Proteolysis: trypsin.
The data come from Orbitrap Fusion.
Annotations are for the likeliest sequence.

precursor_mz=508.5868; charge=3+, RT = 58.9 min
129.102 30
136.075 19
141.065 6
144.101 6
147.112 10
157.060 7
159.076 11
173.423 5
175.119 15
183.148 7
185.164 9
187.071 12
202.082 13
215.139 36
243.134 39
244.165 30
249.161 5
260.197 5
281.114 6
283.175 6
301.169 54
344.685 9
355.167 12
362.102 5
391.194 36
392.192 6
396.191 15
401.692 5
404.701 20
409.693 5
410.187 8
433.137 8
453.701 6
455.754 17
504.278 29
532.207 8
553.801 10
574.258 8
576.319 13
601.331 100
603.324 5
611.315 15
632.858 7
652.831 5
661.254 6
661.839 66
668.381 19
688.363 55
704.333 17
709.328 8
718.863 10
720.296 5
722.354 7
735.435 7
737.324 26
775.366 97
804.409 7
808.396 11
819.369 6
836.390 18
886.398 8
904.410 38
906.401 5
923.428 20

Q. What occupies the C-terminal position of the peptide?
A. Arginine, R.

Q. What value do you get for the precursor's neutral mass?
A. It comes to 1522.739 Da, via (m/z − 1.00728) × 3.

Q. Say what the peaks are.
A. y1 +R 175.12, y3 +SE 391.19, y4 +L 504.28, y5 +P 601.33, y5(2+) 301.17, y6 +S 688.36, y6(2+) 344.69, y9(2+) +RYV 553.80, y10(2+) +D 611.32, y11(2+) +T 661.84, y12(2+) +N 718.86, b2 +SN 202.08, b5 +TDR 574.26, b6 +Y 737.32, b7 +V 836.39, b8 +S 923.43, y11-18(2+) 652.83, b6-17 720.30, b7-17 819.37, b7-18(2+) 409.69, b7-17(2+) 410.19, b8-17 906.40, b8-17(2+) 453.70, a6 709.33, a7 808.40, immonium Y 136.08

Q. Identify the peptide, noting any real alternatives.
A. SNTDRYVSPLSER
Match confidence: 99%